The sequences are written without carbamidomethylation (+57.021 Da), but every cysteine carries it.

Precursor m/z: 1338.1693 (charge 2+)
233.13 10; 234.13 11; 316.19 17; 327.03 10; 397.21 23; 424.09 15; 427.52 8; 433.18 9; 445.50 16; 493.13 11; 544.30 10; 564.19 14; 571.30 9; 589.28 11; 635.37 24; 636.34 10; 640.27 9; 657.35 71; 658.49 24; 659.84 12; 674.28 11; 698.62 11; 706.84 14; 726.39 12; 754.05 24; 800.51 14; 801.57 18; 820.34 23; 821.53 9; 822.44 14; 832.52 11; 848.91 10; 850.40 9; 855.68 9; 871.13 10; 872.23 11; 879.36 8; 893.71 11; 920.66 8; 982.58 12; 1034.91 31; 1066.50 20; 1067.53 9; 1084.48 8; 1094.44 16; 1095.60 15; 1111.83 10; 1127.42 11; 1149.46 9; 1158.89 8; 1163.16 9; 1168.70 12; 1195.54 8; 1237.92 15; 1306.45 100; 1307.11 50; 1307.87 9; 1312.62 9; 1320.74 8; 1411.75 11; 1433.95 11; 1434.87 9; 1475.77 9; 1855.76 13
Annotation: 234.13 y2 +SK; 397.21 y3 +Y; 657.35 y5 +PY; 820.34 y6 +Y; 1066.50 y8 +VM(+15.99); 316.19 b3 +SDL; 544.30 b5 +EV; 1094.44 b10; 1855.76 b17; 640.27 y5-NH3; 1149.46 y9-H2O; 920.66 b9-H2O; 726.39 a7; 658.49 y5 M+1; 821.53 y6 M+1; 1067.53 y8 M+1
Sequences that fit:
  SDLEVPIAIRPTSETVM(+15.99)YPYYSK [very likely]
Theoretical neutral mass: 2674.3200 Da
Error: +1.5 ppm
Intensity explained: 29%
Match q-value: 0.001
Measured neutral mass: 2674.324 Da

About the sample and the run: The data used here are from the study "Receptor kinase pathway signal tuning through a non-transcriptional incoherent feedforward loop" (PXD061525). Taxonomy: Arabidopsis thaliana. Recorded for this sample: treatment: CLE45 peptide; material: roots; dose: 20 nM; time: 3 h treatment; extract: anti-GFP immunoprecipitate, gel lane 15-250 kDa. The peptides result from digestion with trypsin. Instrument of acquisition: Orbitrap Fusion. The fragment scans are low resolution (about ±0.5 m/z).